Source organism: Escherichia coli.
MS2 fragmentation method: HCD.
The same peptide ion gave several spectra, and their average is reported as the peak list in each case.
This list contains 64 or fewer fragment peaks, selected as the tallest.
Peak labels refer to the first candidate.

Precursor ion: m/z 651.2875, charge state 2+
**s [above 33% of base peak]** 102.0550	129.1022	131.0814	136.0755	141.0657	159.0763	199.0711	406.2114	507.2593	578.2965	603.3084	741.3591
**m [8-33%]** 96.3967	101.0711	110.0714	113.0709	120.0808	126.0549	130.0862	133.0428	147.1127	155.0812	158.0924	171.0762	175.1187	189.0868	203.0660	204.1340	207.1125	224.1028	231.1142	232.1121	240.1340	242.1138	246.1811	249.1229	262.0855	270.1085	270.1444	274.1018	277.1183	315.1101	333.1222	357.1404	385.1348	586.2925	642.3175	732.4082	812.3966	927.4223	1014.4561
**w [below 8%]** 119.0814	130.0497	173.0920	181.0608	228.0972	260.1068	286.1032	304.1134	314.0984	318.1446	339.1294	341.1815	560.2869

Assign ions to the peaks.
E immonium	102.0550
y1-H2O+	129.1022
y1-NH3+	130.0862
a2+	131.0814
C(cam) immonium	133.0428
Y immonium	136.0755
b2-H2O+	141.0657
y1+	147.1127
internal AT-H2O	155.0812
b2+	159.0763
internal AT	173.0920
internal SN[+0.9840]	203.0660
internal C[+57.0215]V-CO	232.1121
y2+	246.1811
internal C[+57.0215]V	260.1068
internal TC[+57.0215]	262.0855
b3-H2O+	270.1085
internal SN[+0.9840]A	274.1018
internal SES-H2O	286.1032
internal SES	304.1134
internal ATC[+57.0215]-H2O	315.1101
internal ATC[+57.0215]	333.1222
b4-H2O+	357.1404
y3+	406.2114
y4+	507.2593
y5-H2O+	560.2869
y5+	578.2965
y6+	741.3591
y7+	812.3966
y8+	927.4223
y9+	1014.4561

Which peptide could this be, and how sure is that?
ASESN[+0.9840]AYATC[+57.0215]VK (confidence 99%)

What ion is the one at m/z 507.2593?
m/z 507.2593 corresponds to y4+, i.e. the last 4 residues (TCVK), charge 1+.

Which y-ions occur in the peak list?
y1, y2, y3, y4, y5, y6, y7, y8 and y9.

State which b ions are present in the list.
b2.